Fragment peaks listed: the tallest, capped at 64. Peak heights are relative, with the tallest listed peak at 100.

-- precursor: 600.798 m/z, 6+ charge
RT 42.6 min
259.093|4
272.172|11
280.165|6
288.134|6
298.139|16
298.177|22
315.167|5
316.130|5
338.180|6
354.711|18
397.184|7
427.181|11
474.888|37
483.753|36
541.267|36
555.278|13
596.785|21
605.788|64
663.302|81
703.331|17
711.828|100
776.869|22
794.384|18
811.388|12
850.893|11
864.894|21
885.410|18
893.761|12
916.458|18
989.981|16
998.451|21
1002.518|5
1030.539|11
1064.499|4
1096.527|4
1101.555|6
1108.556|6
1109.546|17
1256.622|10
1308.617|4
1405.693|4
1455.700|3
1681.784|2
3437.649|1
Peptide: AKPLSPEAQPKEEAKPEAEFPDEDEETRLYR
Confidence: probable
Modifications: none
Formula: C157H243N41O56
Calculated monoisotopic mass: 3598.7427 Da
Intensity explained: 68%
Cleavages seen: 9 of 30
From protein: RNA-binding protein 33 (Rbm33, Q9CXK9)
Order not shown by the fragments: A1-K15, P16-E17, A18-F20, T27-L29, Y30-R31
Explained peaks:
- 259.093: internal EE
- 280.165: b3-NH3
- 298.139: internal PEA
- 298.177: internal PLS
- 338.180: y2
- 354.711: y5^2
- 427.181: internal PEAE
- 474.888: y11^3
- 483.753: y7^2
- 541.267: y8^2
- 555.278: internal PKEEA
- 596.785: y9-H2O^2
- 605.788: y9^2
- 663.302: y10^2
- 711.828: y11^2
- 885.410: y14^2
- 998.451: y16^2
- 1002.518: b10-NH3
- 1064.499: y8-NH3
- 1308.617: b24-H2O^2

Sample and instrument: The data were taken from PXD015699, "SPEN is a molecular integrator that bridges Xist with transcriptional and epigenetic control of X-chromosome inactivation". Sample source (organism): Mus musculus. Recorded for this sample: material: nuclear extract; extract: GFP-trap immunoprecipitate. The peptides result from digestion with trypsin. Measured on Q Exactive HF-X (HCD).